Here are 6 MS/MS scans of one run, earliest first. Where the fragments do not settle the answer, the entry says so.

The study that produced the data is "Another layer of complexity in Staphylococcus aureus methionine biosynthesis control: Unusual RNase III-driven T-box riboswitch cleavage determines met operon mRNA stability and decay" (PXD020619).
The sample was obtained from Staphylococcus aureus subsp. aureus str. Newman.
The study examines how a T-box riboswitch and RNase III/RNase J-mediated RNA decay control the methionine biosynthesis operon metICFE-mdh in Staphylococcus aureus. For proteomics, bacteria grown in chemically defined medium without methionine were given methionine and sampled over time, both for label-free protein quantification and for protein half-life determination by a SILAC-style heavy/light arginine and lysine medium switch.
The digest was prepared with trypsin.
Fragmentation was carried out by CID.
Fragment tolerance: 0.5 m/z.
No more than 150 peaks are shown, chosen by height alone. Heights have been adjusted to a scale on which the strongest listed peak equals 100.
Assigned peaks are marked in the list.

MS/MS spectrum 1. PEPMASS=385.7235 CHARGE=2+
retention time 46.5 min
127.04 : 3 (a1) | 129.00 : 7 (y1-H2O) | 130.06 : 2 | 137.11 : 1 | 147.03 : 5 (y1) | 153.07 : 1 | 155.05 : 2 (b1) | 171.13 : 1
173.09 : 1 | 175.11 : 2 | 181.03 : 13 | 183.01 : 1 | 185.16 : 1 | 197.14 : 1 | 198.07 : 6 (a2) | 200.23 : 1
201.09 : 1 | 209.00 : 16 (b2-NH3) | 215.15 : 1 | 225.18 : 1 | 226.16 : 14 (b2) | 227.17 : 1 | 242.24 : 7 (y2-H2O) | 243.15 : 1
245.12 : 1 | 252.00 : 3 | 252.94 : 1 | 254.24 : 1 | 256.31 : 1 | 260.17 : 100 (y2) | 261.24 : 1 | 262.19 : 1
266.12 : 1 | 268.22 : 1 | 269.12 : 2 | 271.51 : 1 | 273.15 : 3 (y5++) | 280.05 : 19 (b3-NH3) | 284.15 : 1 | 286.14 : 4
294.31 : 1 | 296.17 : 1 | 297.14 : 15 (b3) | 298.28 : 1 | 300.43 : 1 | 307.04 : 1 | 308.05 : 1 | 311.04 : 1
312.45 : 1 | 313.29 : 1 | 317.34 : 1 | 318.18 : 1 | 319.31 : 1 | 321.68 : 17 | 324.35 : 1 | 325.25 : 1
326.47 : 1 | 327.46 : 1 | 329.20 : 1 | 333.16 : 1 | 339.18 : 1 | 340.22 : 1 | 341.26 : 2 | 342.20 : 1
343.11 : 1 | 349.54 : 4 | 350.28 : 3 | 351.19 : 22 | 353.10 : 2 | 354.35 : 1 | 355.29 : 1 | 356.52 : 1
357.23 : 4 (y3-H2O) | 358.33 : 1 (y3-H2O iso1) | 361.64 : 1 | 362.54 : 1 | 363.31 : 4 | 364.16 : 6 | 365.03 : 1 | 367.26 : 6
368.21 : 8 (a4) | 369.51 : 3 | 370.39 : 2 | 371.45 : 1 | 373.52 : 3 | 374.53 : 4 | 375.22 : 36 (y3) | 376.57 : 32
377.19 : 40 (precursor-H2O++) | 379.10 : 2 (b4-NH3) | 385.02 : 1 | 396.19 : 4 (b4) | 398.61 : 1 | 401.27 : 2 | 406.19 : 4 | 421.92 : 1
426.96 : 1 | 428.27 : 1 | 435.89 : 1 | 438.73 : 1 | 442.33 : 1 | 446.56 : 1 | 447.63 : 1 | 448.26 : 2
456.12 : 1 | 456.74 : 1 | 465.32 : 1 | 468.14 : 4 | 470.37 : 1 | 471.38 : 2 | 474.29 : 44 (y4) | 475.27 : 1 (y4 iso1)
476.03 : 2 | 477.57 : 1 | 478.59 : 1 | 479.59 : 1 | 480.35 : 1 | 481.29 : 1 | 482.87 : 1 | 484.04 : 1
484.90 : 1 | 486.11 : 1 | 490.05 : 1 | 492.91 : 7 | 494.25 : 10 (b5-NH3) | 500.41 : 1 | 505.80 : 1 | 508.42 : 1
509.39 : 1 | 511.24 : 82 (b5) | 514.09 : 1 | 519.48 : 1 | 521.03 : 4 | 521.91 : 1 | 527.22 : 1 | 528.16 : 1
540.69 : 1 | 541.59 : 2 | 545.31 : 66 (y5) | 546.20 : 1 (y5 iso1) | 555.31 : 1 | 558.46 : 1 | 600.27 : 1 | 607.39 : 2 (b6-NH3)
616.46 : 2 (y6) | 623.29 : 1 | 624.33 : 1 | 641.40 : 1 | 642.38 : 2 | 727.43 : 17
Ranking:
1) (+26)-QAAVDLK: probable, 90%
Measured neutral mass: 769.432 Da

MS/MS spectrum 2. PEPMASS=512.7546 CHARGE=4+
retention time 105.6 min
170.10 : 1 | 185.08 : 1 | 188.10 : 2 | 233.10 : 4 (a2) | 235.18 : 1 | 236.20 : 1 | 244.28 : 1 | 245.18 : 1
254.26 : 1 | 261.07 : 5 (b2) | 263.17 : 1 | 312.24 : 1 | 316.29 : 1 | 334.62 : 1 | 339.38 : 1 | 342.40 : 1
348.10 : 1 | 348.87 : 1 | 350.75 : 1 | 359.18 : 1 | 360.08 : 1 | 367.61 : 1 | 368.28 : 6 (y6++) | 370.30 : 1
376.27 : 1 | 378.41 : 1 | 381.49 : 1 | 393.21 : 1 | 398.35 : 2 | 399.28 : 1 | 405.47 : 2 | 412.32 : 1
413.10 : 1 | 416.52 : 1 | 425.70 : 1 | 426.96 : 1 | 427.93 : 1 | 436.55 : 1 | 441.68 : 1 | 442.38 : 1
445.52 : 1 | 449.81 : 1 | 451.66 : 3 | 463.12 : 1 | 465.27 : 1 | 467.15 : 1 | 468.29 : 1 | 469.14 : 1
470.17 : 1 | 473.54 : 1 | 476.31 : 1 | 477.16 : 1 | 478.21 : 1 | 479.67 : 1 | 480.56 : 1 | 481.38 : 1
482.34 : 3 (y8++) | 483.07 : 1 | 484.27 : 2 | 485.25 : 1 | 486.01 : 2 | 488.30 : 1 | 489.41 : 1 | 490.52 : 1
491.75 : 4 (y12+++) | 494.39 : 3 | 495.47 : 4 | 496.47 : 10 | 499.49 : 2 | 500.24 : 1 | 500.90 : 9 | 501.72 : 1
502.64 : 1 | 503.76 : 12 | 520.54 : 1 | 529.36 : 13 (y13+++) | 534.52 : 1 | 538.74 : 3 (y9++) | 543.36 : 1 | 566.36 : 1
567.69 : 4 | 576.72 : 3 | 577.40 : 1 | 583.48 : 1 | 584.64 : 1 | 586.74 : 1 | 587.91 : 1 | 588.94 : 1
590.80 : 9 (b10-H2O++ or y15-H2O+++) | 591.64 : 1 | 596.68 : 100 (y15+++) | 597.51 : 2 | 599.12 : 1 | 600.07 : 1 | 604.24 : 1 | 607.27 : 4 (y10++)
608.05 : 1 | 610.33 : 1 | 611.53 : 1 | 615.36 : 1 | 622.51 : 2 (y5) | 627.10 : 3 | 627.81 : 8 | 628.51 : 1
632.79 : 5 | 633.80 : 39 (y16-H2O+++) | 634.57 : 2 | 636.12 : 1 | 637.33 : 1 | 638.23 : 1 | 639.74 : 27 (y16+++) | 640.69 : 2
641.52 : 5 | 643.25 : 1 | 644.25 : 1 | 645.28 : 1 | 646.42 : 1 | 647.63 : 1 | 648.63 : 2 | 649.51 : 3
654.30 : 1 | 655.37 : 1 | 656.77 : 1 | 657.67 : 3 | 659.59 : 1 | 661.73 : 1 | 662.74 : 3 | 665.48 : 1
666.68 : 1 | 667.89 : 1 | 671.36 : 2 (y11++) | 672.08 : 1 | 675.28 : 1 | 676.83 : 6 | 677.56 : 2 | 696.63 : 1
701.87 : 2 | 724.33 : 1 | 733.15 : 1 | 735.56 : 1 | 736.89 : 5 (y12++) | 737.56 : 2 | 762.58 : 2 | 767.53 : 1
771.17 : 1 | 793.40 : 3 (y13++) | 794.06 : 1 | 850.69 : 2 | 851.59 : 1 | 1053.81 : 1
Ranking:
1) MESDLMQHIIDLDEGK(+8)R(+10): confident, 99%
Measured neutral mass: 2046.989 Da

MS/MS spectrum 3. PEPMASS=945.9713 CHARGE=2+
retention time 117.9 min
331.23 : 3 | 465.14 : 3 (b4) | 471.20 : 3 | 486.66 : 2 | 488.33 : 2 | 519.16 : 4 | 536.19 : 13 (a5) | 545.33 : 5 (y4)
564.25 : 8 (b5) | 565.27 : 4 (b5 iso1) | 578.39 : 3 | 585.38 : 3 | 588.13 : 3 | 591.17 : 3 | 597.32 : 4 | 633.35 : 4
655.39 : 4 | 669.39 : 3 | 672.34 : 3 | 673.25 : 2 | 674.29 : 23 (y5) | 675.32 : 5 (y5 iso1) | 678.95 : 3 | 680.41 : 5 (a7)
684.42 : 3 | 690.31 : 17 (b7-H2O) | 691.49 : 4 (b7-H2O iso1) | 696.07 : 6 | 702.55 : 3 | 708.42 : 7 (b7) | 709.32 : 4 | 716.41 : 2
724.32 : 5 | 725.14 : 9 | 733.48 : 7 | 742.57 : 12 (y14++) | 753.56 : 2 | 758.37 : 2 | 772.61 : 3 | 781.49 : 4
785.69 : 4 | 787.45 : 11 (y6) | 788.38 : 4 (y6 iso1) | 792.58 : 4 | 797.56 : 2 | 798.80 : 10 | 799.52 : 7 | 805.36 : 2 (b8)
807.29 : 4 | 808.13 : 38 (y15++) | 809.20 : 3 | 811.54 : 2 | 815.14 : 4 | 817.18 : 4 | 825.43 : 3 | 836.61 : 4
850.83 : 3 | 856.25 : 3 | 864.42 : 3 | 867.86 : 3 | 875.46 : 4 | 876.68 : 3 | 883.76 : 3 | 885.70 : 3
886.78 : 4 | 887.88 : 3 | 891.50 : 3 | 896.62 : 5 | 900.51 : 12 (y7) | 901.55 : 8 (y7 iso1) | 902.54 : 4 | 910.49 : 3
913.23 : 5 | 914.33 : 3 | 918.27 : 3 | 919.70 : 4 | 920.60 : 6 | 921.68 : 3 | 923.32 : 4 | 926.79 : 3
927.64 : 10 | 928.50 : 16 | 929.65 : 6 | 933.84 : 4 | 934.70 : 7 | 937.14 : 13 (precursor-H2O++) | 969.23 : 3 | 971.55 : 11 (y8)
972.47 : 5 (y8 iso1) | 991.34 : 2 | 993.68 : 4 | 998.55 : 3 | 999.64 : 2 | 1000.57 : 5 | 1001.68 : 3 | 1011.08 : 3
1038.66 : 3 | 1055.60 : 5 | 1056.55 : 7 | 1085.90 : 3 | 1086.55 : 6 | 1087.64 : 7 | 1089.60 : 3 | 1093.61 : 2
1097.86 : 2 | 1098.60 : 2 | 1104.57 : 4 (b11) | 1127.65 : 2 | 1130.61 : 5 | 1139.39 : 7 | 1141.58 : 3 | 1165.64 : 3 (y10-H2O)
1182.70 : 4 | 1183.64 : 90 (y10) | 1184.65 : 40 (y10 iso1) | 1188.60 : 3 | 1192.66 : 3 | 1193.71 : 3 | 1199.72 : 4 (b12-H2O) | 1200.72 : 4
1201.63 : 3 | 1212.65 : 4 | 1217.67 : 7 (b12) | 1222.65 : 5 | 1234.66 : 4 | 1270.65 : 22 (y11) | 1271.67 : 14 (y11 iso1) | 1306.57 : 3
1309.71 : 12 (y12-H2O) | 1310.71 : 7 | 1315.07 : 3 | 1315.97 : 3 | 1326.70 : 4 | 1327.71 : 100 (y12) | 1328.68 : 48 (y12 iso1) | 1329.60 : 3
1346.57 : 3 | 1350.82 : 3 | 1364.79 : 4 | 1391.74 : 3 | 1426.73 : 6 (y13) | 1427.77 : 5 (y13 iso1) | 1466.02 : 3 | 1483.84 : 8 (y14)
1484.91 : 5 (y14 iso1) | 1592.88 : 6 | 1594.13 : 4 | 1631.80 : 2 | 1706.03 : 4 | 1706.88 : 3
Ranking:
1) YLMGVGSPDALIEC(cam)SIR(+10): confident, 99%
Measured neutral mass: 1889.928 Da

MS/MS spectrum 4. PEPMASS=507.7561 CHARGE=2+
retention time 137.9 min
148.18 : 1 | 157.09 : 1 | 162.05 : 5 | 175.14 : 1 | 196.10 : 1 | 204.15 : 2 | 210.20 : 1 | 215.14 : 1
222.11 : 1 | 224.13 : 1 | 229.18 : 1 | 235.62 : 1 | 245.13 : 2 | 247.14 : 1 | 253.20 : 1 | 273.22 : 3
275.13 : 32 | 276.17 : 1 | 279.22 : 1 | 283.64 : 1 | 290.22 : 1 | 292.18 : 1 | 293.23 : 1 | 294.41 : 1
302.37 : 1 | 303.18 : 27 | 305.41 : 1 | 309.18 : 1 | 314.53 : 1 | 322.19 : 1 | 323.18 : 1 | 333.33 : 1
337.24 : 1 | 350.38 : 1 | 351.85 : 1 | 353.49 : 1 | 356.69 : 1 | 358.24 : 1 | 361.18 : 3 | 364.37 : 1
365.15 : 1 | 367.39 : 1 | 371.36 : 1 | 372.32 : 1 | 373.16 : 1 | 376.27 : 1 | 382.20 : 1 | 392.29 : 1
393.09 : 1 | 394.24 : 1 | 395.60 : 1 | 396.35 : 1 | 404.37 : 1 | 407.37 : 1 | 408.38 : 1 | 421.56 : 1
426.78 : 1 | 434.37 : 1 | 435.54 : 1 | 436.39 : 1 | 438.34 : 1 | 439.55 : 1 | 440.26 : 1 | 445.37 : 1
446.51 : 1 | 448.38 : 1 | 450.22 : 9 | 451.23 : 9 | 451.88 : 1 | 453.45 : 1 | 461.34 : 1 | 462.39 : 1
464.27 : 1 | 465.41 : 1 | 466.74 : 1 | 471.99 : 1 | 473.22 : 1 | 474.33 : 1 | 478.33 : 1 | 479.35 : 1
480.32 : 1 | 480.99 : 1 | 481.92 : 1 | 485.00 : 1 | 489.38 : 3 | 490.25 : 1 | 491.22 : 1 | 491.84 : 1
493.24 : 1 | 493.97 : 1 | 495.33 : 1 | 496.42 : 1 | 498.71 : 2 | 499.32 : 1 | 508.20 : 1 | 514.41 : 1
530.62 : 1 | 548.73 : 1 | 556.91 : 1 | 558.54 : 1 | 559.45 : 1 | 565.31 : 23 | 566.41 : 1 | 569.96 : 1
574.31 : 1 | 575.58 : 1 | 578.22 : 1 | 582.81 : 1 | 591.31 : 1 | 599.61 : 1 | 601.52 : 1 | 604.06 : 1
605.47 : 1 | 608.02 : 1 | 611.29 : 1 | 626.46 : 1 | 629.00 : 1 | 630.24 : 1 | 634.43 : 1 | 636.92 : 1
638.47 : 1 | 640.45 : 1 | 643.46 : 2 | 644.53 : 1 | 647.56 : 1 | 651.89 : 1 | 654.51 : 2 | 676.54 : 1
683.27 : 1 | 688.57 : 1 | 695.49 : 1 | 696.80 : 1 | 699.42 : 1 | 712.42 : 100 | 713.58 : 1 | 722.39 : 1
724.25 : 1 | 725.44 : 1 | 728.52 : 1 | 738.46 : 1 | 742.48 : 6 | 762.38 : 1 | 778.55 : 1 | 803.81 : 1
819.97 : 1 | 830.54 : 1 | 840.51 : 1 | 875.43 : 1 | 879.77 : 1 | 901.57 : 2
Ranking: unassigned
Measured neutral mass: 1013.498 Da

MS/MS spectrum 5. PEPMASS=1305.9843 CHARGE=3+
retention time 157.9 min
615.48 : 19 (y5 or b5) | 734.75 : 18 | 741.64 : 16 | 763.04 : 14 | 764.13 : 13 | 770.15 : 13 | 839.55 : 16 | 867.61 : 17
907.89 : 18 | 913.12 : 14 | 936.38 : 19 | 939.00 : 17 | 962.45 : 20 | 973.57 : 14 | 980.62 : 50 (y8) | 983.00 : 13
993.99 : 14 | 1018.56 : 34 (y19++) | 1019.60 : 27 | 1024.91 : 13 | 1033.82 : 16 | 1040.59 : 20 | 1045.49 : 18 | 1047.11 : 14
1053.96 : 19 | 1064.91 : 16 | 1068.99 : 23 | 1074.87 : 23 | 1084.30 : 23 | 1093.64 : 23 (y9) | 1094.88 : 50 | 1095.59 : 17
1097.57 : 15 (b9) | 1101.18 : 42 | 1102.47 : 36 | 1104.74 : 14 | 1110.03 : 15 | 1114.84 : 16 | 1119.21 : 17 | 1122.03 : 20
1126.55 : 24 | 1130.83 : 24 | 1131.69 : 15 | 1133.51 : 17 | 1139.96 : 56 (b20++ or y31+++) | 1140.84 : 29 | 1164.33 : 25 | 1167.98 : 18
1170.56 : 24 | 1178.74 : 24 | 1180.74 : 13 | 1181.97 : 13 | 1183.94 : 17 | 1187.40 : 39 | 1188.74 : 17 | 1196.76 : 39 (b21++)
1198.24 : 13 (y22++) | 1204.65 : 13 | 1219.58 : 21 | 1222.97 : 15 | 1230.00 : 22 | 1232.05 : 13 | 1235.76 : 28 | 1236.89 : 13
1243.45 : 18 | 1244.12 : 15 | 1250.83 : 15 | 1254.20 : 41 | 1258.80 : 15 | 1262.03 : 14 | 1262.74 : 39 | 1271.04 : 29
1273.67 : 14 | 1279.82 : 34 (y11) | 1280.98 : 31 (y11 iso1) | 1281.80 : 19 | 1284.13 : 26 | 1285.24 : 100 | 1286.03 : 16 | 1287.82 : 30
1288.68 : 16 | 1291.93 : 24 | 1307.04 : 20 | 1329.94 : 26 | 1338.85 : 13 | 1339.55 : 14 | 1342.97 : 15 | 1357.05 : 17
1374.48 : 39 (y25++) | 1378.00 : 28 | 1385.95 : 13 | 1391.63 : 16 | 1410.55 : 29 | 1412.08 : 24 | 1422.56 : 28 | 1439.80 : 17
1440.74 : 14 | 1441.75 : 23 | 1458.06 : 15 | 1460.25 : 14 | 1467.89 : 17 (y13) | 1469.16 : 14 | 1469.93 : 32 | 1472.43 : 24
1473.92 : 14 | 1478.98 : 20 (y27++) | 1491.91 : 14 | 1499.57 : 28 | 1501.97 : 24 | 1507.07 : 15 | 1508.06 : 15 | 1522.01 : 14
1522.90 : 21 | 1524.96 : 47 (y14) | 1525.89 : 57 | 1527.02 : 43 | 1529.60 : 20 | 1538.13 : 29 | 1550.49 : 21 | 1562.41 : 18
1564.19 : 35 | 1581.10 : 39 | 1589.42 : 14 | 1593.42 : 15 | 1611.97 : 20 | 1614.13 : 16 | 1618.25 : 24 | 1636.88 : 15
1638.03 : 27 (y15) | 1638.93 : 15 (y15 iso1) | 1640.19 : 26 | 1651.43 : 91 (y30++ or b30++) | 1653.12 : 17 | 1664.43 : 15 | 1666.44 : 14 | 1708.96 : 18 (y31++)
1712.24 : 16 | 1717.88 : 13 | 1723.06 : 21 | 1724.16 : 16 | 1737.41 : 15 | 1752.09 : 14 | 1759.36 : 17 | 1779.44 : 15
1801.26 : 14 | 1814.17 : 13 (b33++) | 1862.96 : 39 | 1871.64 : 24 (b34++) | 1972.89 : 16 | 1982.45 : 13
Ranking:
1) LQEEDPTFHAHTDEETGQ(deam)VIIGGMGELHLDILVDR: probable, 90%
Measured neutral mass: 3914.931 Da

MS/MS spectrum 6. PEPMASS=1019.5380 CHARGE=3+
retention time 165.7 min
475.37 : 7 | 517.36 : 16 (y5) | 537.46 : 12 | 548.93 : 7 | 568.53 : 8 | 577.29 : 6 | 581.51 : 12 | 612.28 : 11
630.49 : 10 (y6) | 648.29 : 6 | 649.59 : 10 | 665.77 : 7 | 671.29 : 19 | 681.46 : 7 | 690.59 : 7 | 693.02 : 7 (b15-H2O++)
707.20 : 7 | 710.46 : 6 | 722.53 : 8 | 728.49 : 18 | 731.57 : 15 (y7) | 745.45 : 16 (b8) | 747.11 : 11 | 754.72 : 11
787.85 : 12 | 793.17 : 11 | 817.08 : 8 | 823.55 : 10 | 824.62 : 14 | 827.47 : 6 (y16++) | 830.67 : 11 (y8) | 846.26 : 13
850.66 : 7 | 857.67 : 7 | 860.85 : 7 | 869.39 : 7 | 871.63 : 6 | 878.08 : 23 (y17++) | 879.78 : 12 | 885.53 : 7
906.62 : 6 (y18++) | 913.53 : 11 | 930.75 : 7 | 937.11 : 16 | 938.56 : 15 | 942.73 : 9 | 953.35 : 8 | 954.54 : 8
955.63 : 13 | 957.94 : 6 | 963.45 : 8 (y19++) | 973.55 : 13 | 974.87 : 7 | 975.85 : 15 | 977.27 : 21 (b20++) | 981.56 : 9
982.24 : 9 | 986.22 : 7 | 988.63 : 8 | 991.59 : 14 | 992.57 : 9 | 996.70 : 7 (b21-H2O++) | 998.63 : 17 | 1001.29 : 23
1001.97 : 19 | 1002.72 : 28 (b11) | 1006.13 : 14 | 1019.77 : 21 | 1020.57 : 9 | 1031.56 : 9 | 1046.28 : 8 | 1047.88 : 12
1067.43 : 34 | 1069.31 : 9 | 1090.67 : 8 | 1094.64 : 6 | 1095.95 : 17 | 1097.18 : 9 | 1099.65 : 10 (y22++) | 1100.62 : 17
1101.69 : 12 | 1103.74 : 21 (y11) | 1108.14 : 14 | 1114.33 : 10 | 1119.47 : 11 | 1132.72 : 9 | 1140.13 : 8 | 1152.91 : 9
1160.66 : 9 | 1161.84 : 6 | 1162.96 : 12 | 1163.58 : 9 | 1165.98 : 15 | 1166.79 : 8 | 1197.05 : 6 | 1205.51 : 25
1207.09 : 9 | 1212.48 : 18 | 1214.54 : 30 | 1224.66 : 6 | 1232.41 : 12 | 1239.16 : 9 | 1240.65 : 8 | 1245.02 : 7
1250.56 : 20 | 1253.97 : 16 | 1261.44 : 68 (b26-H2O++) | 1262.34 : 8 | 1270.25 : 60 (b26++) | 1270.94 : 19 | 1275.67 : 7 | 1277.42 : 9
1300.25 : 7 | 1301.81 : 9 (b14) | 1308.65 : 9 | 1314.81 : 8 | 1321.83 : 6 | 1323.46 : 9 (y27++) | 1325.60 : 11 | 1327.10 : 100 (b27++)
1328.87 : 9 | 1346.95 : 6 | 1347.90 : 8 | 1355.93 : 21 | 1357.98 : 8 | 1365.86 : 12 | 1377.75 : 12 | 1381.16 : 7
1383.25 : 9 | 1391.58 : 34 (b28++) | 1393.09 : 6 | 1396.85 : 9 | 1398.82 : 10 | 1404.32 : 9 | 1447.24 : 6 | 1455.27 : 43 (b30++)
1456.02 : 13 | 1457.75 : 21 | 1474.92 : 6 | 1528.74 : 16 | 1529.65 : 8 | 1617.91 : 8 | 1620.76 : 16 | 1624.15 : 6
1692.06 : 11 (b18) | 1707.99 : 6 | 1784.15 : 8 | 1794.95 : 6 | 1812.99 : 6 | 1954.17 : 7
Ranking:
1) LVVVGGGYIGSELGTAFANFGSEVTILEGAK selected as M+1: likely, 70%
2) LVVVGGGYIGSELGTAFAN(deam)FGSEVTILEGAK: unlikely, 20%
Measured neutral mass: 3055.592 Da (M+1 peak)